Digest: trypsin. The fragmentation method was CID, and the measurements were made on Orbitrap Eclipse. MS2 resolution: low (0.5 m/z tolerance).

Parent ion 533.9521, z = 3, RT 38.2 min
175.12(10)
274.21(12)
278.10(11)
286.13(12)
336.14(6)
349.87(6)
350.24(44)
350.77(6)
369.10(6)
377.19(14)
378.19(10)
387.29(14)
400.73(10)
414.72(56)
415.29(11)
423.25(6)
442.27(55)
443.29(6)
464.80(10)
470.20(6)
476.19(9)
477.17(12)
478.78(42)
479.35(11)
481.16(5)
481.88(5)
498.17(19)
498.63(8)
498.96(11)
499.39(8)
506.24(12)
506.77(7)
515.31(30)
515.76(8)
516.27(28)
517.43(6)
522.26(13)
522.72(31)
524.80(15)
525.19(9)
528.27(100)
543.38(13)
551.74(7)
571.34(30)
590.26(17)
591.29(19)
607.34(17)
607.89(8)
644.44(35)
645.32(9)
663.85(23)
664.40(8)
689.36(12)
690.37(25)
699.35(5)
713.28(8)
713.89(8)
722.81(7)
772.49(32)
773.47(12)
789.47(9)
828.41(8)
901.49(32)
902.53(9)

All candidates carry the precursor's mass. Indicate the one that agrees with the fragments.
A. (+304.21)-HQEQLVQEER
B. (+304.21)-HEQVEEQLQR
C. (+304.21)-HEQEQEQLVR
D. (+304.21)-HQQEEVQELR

C ((+304.21)-HEQEQEQLVR). b and y ions matched to peaks: 10 for A, 10 for B, 19 for C and 12 for D.

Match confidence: 99%
Peak identities:
y1 175.12
y2 274.21
b2^2 286.13
b3^2 350.24
y3 387.29
b4^2 414.72
b1 442.27
b1 isotope 443.29
b5^2 478.78
y4 515.31
y8^2 515.76
precursor-H2O^3 528.27
a2 or b6^2 543.38
b2 571.34
b7^2 607.34
y5 644.44
y5 isotope 645.32
b8^2 663.85
b3 699.35
y6 772.49
y6 isotope 773.47
b4 828.41
y7 901.49
y7 isotope 902.53